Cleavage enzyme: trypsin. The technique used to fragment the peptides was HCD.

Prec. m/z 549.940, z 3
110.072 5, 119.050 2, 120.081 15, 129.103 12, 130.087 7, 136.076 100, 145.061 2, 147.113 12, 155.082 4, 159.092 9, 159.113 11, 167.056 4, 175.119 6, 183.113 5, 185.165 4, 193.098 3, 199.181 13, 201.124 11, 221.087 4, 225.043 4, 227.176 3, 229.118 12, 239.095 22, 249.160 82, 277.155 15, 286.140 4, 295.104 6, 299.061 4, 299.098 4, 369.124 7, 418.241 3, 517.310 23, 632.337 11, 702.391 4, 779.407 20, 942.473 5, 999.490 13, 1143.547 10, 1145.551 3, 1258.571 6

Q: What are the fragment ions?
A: 147.113 = y1; 418.241 = y3; 517.310 = y4; 632.337 = y5; 779.407 = y6; 942.473 = y7; 999.490 = y8; 1143.547 = y10; 1258.571 = y11; 277.155 = b2; 129.103 = y1-H2O; 130.087 = y1-NH3; 249.160 = a2; 145.061 = GS internal; 199.181 = IL-CO internal; 201.124 = LD-CO internal; 227.176 = IL internal; 229.118 = LD internal; 286.140 = LDG internal; 120.081 = F immonium; 136.076 = Y immonium

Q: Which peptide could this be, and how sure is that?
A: YILDGSGYFDVRDK, probability 99%

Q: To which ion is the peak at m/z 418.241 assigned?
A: Assignment for m/z 418.241: y3, i.e. the last 3 residues (RDK), charge 1+.

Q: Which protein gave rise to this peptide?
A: Acireductone dioxygenase (ADI1, Q9BV57), residues 97 to 110.